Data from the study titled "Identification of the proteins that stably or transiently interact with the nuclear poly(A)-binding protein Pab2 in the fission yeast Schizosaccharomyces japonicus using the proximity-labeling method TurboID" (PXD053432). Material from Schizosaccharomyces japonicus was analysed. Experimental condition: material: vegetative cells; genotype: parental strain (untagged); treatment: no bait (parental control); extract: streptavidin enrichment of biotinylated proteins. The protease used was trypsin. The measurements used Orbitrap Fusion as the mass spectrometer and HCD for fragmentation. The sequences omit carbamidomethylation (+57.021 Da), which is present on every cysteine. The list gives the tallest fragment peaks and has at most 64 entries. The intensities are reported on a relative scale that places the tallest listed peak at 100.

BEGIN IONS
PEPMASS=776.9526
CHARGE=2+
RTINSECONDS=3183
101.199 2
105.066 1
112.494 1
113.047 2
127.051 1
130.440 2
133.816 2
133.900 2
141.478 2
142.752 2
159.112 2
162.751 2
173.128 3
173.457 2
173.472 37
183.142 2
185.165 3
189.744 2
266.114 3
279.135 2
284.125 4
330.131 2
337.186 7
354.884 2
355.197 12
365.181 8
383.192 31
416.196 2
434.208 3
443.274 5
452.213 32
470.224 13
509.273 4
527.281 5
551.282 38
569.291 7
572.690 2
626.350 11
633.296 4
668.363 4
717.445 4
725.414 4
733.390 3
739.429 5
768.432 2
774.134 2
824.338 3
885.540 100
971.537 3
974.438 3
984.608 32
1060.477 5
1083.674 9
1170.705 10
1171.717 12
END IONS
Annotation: y9 885.54, b6-H2O 551.28, b5-H2O 452.21, y10 984.61, b4 383.19, b5 470.22, y12+i 1171.72, a4 355.20, y12 1170.71, y11 1083.67, b4-H2O 365.18, b6 569.29, y9^2 443.27, internal PAASSL 527.28, y7 717.45, b3 284.13, b7 668.36, b3-H2O 266.11, parent-NH3^2 768.43
Call: [Gln->pyro-Glu]-QATVSVVPAASSLVIK - fairly confident, 90%
Chemical formula: C70H121N17O22 | Monoisotopic mass: 1551.8872 Da | Precursor error: +2.2 ppm | Explained intensity: 71% | Bond coverage: 6 of 15 | Stretches of unproven order: Q1-T3, P8-A9, A10-K16